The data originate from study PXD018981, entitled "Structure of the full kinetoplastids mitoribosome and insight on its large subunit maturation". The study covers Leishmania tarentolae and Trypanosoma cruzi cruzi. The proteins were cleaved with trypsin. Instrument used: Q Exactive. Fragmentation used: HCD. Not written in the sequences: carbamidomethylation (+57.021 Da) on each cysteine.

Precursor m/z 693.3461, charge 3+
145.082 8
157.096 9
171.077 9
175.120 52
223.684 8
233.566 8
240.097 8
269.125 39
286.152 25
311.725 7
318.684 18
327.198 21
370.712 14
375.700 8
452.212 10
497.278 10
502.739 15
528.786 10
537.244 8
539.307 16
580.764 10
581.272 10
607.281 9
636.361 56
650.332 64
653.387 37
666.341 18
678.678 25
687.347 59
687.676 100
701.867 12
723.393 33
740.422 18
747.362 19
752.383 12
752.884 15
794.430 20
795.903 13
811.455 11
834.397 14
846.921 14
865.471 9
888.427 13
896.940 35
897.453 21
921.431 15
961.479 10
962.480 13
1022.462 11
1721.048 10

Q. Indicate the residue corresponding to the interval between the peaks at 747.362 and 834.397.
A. The residue mass of serine (S) is 87.032, which matches the gap of 87.035.

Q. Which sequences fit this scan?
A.
1. ERTTSTASSTSSAASPPRQR - 0.99

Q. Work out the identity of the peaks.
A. 687.676 is precursor-17^3, 650.332 is y19^3, 687.347 is precursor-18^3, 636.361 is y5-17, 175.120 is y1, 269.125 is b2-17, 653.387 is y5, 896.940 is y18^2, 723.393 is y6-17, 286.152 is b2, 327.198 is y5^2, 794.430 is y7-17, 747.362 is b7, 740.422 is y6, 318.684 is y5-17^2, 666.341 is y13^2, 539.307 is y4-17, 752.884 is y15^2 13C, 502.739 is b10-18^2, 921.431 is b9, 834.397 is b8, 370.712 is y6^2, 795.903 is y16^2, 888.427 is b18^2, 701.867 is y14^2, 752.383 is y15^2, 811.455 is y7, 1022.462 is b10, 528.786 is y10^2, 452.212 is b9-18^2, 865.471 is y8-17